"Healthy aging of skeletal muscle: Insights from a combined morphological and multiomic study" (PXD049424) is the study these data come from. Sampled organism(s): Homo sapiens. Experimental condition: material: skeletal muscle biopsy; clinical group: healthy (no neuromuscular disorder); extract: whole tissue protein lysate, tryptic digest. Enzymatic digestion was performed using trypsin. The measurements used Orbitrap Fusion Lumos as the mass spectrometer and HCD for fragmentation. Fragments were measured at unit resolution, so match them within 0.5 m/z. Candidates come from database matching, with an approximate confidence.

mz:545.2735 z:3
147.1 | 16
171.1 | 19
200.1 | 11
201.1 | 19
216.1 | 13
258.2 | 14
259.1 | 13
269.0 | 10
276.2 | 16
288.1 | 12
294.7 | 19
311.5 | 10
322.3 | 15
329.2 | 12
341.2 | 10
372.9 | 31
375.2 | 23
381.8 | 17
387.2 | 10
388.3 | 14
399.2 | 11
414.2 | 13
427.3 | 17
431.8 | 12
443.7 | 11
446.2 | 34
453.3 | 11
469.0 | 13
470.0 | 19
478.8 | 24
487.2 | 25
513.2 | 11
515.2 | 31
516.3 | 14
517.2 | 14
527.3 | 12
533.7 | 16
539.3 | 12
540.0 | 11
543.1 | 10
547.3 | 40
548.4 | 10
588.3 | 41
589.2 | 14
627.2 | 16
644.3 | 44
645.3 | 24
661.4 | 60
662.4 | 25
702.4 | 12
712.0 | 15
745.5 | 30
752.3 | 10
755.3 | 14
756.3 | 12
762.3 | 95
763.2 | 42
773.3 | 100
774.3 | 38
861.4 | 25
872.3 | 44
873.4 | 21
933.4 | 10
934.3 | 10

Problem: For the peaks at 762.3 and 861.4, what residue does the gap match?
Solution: The residue mass of valine (V) is 99.1, which matches the gap of 99.1.

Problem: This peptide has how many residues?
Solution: 14 amino acid residues.

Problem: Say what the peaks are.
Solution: 147.1 -> y1, 276.2 -> y2, 375.2 -> y3, 446.2 -> y4, 547.3 -> y5, 661.4 -> y6, 762.3 -> y7, 381.8 -> y7 2+, 861.4 -> y8, 200.1 -> b2, 329.2 -> b3, 515.2 -> b4, 258.2 -> b4 2+, 644.3 -> b5, 773.3 -> b6, 387.2 -> b6 2+, 872.3 -> b7, 372.9 -> y7-H2O 2+, 627.2 -> b5-NH3, 755.3 -> b6-H2O, 539.3 -> p-H2O 3+, 516.3 -> b4 isotope, 548.4 -> y5 isotope, 645.3 -> b5 isotope, 662.4 -> y6 isotope, 763.2 -> y7 isotope, 774.3 -> b6 isotope, 873.4 -> b7 isotope

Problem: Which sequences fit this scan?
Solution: KAEWEEVTNTAVEK, probability 0.99

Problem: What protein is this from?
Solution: Titin (TTN, Q8WZ42), residues 16470 to 16483.

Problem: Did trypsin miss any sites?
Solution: Count: 1. Location: after K1.

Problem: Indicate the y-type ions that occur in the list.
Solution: y1, y2, y3, y4, y5, y6, y7 and y8.